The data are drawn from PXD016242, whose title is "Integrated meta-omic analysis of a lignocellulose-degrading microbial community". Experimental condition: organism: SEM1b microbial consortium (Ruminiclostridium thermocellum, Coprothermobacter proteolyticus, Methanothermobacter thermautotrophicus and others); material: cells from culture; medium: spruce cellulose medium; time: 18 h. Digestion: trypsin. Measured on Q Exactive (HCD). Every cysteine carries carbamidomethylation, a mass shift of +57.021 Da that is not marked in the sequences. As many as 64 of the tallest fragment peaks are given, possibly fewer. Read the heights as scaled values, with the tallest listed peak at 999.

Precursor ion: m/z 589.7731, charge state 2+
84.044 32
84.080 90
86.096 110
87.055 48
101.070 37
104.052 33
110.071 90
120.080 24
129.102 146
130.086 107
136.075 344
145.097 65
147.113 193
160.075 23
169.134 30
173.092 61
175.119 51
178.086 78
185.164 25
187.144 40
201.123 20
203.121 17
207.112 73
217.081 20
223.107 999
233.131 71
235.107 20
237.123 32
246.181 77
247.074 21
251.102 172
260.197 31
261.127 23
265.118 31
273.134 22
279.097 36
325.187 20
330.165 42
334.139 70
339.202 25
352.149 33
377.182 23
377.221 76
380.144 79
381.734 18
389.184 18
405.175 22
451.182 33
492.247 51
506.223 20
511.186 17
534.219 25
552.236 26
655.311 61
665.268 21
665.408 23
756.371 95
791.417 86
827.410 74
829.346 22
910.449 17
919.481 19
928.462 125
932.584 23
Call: SYTATYDMVK [99%]
PTMs: none; Chemical formula: C52H79N11O18S; Theoretical neutral mass: 1177.5325 Da; Matched intensity: 64%; Cleavages seen: 7 of 9; Protein match: UDP-N-acetylglucosamine 1-carboxyvinyltransferase (murA, A3DHV1); Protein's organism: Acetivibrio thermocellus; Measured neutral mass: 1177.532 Da; Order taken from the database: S1-Y2, A4-T5
Fragment ions:
84.044 32 unassigned
84.080 90 K-NH3 immonium
86.096 110 unassigned
87.055 48 unassigned
101.070 37 unassigned
104.052 33 M immonium
110.071 90 unassigned
120.080 24 unassigned
129.102 146 y1-H2O
130.086 107 y1-NH3
136.075 344 Y immonium
145.097 65 internal-TA-CO
147.113 193 y1
160.075 23 unassigned
169.134 30 unassigned
173.092 61 internal-TA
175.119 51 unassigned
178.086 78 unassigned
185.164 25 unassigned
187.144 40 unassigned
201.123 20 unassigned
203.121 17 unassigned
207.112 73 unassigned
217.081 20 unassigned
223.107 999 a2
233.131 71 unassigned
235.107 20 unassigned
237.123 32 internal-YT-CO
246.181 77 y2
247.074 21 internal-DM
251.102 172 b2
260.197 31 unassigned
261.127 23 unassigned
265.118 31 internal-YT
273.134 22 unassigned
279.097 36 internal-YD
325.187 20 unassigned
330.165 42 unassigned
334.139 70 b3-H2O
339.202 25 unassigned
352.149 33 b3
377.182 23 unassigned
377.221 76 y3
380.144 79 internal-TYD
381.734 18 unassigned
389.184 18 unassigned
405.175 22 b4-H2O
451.182 33 internal-ATYD
492.247 51 y4
506.223 20 b5-H2O
511.186 17 internal-TYDM
534.219 25 unassigned
552.236 26 unassigned
655.311 61 y5
665.268 21 unassigned
665.408 23 unassigned
756.371 95 unassigned
791.417 86 unassigned
827.410 74 unassigned
829.346 22 unassigned
910.449 17 unassigned
919.481 19 unassigned
928.462 125 unassigned
932.584 23 unassigned